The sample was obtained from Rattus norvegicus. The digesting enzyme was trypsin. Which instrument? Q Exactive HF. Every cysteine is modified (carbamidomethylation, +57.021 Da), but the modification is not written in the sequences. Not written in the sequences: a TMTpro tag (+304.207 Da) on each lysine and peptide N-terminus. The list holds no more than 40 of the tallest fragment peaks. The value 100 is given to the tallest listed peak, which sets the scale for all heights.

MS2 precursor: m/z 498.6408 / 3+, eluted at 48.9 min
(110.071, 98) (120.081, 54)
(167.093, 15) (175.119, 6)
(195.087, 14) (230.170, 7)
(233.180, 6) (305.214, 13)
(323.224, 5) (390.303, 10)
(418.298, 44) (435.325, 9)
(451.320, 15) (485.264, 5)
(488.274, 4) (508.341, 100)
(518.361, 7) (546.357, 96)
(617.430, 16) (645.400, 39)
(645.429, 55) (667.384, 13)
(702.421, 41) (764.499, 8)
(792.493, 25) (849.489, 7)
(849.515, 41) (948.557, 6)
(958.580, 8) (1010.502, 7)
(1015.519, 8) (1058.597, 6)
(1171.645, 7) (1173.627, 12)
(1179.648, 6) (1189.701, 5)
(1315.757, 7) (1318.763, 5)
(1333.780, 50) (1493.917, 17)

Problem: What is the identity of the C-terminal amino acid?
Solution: K = lysine.

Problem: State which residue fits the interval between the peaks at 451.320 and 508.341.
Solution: The peaks are 57.021 apart, matching glycine (G) with residue mass 57.021.

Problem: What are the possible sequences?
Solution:
1. LQVFGHGK - almost certain

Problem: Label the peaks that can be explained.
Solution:
ion	m/z
imm H	110.071
imm F	120.081
int. GH-28	167.093
int. GH	195.087
whole tag	305.214
a1	390.303
b1	418.298
y1	451.320
y2	508.341
a2	518.361
b2	546.357
a3	617.430
y3	645.400
b3	645.429
y4	702.421
a4	764.499
b4	792.493
y5	849.489
b5	849.515
y6	948.557
parent	1493.917

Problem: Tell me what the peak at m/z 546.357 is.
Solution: That peak, m/z 546.357, is b2: the first 2 residues (LQ), charge 1+.

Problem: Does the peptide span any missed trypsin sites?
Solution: The peptide contains none.

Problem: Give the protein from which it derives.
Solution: Solute carrier family 12 member 7 (Slc12a7, Q5RK27), residues 542 to 549 (shared; other genes: 1).